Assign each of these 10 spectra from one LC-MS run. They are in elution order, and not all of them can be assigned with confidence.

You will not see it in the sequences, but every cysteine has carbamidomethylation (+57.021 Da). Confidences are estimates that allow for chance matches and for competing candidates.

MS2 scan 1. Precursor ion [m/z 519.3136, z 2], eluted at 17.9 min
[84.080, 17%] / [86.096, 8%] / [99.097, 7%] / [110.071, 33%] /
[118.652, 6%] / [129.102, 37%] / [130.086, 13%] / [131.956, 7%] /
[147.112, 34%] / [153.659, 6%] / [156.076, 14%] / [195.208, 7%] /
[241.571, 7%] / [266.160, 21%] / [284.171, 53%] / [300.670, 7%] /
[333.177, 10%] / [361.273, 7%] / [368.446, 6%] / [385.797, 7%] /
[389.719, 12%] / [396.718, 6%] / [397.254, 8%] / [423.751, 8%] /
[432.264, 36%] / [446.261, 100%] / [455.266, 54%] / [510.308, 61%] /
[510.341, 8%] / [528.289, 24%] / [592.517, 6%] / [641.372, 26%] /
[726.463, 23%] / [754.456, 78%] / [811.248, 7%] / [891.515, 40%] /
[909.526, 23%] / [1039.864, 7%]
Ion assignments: [(446.261, "b7++"), (754.456, "b6"), (510.308, "p-H2O++"), (455.266, "y7++"), (284.171, "y2"), (891.515, "b7"), (129.102, "y1-H2O"), (147.112, "y1"), (110.071, "imm(H)"), (641.372, "b5"), (528.289, "b4"), (909.526, "y7"), (726.463, "a6"), (266.160, "y2-H2O"), (84.080, "imm(K-NH3)"), (130.086, "y1-NH3"), (397.254, "y3"), (86.096, "imm(L/I)"), (510.341, "y4")]
Matches: {"KRQDIIHK": "99%"}
Bond coverage: 5 of 7 | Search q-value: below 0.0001 | Stretches of unproven order: R2-D4

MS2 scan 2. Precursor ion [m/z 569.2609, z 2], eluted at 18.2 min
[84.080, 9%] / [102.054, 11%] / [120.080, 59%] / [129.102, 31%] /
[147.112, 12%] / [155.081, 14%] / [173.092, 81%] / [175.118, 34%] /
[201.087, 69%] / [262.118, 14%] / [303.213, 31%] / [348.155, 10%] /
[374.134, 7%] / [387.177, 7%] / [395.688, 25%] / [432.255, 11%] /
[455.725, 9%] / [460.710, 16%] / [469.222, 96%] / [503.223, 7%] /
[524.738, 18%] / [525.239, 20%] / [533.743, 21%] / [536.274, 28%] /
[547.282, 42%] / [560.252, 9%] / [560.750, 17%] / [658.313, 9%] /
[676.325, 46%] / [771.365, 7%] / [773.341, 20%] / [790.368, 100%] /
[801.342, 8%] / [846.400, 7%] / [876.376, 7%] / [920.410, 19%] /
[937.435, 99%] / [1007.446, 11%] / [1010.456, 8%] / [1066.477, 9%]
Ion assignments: [(790.368, "y6"), (937.435, "y7"), (469.222, "y7++"), (173.092, "a2"), (201.087, "b2"), (120.080, "imm(F)"), (676.325, "y5"), (547.282, "y4"), (175.118, "y1"), (303.213, "y2"), (395.688, "y6++"), (533.743, "y8++"), (773.341, "y6-NH3"), (525.239, "y8-H2O++ isotope"), (920.410, "y7-NH3"), (524.738, "y8-H2O++"), (560.750, "p-NH3++"), (460.710, "y7-NH3++"), (262.118, "internal FN"), (432.255, "y3"), (102.054, "imm(E)"), (348.155, "b3"), (84.080, "imm(K-NH3)"), (560.252, "p-H2O++"), (658.313, "y5-H2O"), (1066.477, "y8"), (387.177, "y6-NH3++")]
Matches: {"AEFNEDEKR": "99%"}
Bond coverage: 8 of 8 | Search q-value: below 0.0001 | Stretches of unproven order: none

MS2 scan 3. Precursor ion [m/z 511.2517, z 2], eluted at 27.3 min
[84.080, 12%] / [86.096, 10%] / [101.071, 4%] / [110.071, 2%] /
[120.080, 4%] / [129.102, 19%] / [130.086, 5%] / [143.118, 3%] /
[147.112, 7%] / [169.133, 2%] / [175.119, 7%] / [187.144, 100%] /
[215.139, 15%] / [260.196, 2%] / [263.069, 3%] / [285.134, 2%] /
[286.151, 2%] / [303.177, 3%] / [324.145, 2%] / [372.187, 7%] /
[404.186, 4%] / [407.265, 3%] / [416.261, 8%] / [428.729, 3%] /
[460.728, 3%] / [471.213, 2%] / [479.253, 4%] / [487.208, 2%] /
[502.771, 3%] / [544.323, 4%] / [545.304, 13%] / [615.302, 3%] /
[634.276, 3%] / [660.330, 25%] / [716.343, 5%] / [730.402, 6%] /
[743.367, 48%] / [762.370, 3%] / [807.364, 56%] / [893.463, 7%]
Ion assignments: [(187.144, "a2"), (807.364, "y6"), (743.367, "y6-CH4SO"), (660.330, "y5"), (215.139, "b2"), (545.304, "y4"), (86.096, "imm(L/I)"), (416.261, "y3"), (372.187, "y6-CH4SO++"), (175.119, "y1"), (404.186, "y6++"), (101.071, "imm(Q)"), (479.253, "p-CH4SO++"), (303.177, "y2"), (460.728, "y7++"), (263.069, "internal M[+15.9949]D"), (428.729, "y7-CH4SO++"), (286.151, "y2-NH3")]
Matches: {"TIM[+15.9949]DELQR": "99%"}
Bond coverage: 7 of 7 | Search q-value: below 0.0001 | Stretches of unproven order: none
Probable co-eluting peptide: KYWHFIK (2+, m/z 511.28): y1 147.112, y2 260.196, y3 407.265, y4 544.323, b4 615.302, y5 730.402, b5 762.370, y6 893.463

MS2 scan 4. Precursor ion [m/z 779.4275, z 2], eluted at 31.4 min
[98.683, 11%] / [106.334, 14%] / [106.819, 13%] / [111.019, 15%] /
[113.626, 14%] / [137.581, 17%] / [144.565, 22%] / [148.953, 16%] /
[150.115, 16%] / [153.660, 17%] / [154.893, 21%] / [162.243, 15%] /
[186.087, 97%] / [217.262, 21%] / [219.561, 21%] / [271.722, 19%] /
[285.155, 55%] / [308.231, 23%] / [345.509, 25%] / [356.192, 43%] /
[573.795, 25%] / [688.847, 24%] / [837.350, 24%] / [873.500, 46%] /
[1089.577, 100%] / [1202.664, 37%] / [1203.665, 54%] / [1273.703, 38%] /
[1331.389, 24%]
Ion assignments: [(1089.577, "y10"), (186.087, "b2"), (285.155, "b3"), (1203.665, "y11 isotope"), (873.500, "y8"), (356.192, "b4"), (1273.703, "y12"), (1202.664, "y11")]
Matches: {"ANVALTDGEIAEKVK": "90%"}
Bond coverage: 5 of 14 | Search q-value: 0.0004 | Stretches of unproven order: A1-N2, T6-D7, G8-K15

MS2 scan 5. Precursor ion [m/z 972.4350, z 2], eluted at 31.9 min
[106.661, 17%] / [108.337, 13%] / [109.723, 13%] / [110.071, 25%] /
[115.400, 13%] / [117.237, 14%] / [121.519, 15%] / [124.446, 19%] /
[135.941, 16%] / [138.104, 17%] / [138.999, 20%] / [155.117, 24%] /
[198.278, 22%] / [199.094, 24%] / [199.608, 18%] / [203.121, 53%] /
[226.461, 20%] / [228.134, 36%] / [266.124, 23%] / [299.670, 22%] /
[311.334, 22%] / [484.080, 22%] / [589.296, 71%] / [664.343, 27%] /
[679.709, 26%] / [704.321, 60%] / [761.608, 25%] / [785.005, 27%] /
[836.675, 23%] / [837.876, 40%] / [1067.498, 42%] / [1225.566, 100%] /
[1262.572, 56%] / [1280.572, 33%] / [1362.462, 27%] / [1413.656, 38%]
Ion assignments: [(1225.566, "y11"), (589.296, "y5"), (704.321, "y6"), (203.121, "a2"), (1067.498, "y9"), (1413.656, "y13")]
Matches: {"VMEGNSTGTYTVDGEVER": "90%"}
Bond coverage: 5 of 17 | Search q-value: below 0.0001 | Stretches of unproven order: V1-N5, S6-T7, G8-T9, Y10-V12, G14-R18

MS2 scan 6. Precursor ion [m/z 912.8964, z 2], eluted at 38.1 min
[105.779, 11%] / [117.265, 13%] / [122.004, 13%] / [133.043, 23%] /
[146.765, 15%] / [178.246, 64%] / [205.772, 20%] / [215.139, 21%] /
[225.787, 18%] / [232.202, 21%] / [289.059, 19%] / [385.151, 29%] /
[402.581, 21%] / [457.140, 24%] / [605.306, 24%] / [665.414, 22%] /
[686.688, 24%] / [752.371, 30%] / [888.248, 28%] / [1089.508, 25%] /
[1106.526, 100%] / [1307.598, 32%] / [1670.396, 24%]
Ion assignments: [(1106.526, "y9"), (1307.598, "y11"), (752.371, "y6"), (385.151, "b3-H2O"), (1089.508, "y9-NH3"), (605.306, "y5"), (133.043, "imm(C(cam))"), (215.139, "a2")]
Matches: {"ELCDSNPEQFGSWQK": "90%"}
Bond coverage: 4 of 14 | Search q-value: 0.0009 | Stretches of unproven order: E1-D4, S5-N6, P7-Q9, G11-K15

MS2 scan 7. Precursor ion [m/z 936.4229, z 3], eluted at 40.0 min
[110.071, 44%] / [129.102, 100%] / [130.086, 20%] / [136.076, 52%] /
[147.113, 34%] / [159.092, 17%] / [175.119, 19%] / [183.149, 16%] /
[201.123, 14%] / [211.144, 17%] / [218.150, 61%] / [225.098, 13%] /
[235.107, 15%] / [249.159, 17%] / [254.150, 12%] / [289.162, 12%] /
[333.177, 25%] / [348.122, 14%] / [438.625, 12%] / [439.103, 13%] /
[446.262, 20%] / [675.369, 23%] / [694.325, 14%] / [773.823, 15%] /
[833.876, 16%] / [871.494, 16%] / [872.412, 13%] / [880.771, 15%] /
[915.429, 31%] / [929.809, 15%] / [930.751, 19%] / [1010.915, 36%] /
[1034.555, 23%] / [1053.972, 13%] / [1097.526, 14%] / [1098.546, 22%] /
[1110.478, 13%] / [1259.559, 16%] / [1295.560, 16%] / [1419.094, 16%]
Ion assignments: [(129.102, "y1-H2O"), (218.150, "y2"), (136.076, "imm(Y)"), (110.071, "imm(H)"), (147.113, "y1"), (333.177, "y3"), (1034.555, "y9-CH4SO"), (675.369, "y6"), (1098.546, "y9"), (446.262, "y4"), (130.086, "y1-NH3"), (930.751, "p-NH3+++"), (211.144, "b2-NH3"), (1295.560, "b21++"), (871.494, "y8-CH4SO"), (773.823, "b13++"), (201.123, "y2-NH3"), (348.122, "internal MSE"), (225.098, "internal SH")]
Matches: {"KVMSELQDM[+15.9949]DESHYYM[+15.9949]ITQLDAK": "60%", "KVM[+15.9949]SELQDMDESHYYM[+15.9949]ITQLDAK": "30%"}
The doubt is over which residue is modified.

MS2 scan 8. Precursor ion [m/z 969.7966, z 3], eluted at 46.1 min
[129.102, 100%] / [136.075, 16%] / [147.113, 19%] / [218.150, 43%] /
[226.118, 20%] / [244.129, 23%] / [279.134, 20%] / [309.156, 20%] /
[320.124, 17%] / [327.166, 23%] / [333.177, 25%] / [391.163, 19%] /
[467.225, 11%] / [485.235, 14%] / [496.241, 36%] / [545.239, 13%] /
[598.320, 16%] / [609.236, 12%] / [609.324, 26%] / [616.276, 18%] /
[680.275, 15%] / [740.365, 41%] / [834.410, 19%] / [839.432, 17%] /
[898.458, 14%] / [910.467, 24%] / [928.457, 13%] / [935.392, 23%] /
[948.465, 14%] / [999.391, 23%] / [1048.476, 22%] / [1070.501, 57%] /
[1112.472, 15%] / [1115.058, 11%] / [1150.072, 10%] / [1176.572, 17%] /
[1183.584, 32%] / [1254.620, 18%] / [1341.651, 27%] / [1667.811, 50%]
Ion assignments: [(129.102, "y1-H2O"), (1070.501, "y9"), (1667.811, "y15"), (218.150, "y2"), (740.365, "y6"), (496.241, "y4"), (1183.584, "y10"), (1341.651, "y12"), (609.324, "y5"), (333.177, "y3"), (910.467, "y8"), (999.391, "b9"), (935.392, "b9-CH4SO"), (244.129, "b2"), (327.166, "b3-CH4SO"), (1048.476, "b10-CH4SO"), (226.118, "b2-H2O"), (834.410, "y15++"), (147.113, "y1"), (391.163, "b3"), (1254.620, "y11"), (616.276, "b6-CH4SO"), (839.432, "y7"), (1176.572, "b11-CH4SO"), (320.124, "internal GFD"), (598.320, "internal PTQSAI"), (136.075, "imm(Y)"), (1112.472, "b10"), (680.275, "b6"), (898.458, "y16++"), (948.465, "p-CH4SO+++"), (485.235, "internal PTQSA"), (545.239, "b5-CH4SO"), (609.236, "b5"), (1150.072, "y21++")]
Matches: {"DKM[+15.9949]M[+15.9949]AAGFDIKPTQSAICAVMLYDAK": "99%"}
Bond coverage: 19 of 25 | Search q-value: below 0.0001 | Stretches of unproven order: D1-K2, M4-A5, G7-D9, P12-Q14

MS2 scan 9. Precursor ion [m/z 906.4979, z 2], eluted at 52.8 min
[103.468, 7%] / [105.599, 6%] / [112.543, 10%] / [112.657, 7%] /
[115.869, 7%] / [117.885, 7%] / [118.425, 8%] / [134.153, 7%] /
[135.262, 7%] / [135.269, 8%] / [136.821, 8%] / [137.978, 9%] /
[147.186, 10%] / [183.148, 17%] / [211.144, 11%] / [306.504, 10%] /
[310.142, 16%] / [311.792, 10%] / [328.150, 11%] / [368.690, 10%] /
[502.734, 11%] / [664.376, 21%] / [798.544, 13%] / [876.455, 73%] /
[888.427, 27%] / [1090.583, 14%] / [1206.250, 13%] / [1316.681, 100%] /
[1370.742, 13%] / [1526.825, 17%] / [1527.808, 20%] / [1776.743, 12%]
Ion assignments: [(1316.681, "y11"), (876.455, "y7"), (664.376, "y5"), (183.148, "internal PL-CO"), (1526.825, "y13"), (310.142, "internal PET-H2O"), (1090.583, "y9"), (211.144, "internal PL"), (328.150, "internal PET")]
Matches: {"LATPLPETLPDFITQR": "90%"}
Bond coverage: 5 of 15 | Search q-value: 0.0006 | Stretches of unproven order: L1-T3, P4-L5, P6-E7, T8-L9, P10-D11, F12-R16

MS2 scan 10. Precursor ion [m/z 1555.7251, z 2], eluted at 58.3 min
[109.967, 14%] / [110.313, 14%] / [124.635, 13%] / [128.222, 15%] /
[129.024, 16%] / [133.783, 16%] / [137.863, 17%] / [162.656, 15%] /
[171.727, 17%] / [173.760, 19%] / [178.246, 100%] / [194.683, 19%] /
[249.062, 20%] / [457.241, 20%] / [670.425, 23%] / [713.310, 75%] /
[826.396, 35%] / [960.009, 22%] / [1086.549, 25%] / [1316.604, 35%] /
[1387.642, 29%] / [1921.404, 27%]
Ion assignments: [(713.310, "y6"), (826.396, "y7"), (1316.604, "y11"), (1387.642, "y12"), (1086.549, "y9"), (457.241, "b5")]
Matches: {"NTGIAMANGQYLQFVDADDFLISSNYDK": "60%"}

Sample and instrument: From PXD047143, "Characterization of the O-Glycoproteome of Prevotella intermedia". Organism of origin: Prevotella intermedia ATCC 25611 = DSM 20706. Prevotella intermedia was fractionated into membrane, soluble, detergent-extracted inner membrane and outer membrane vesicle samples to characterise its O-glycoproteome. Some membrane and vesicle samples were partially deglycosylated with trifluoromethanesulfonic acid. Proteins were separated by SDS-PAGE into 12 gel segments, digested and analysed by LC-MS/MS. Experimental condition: strain: ATCC 25611. The proteins were cleaved with trypsin. The measurements were made on Orbitrap Fusion Lumos.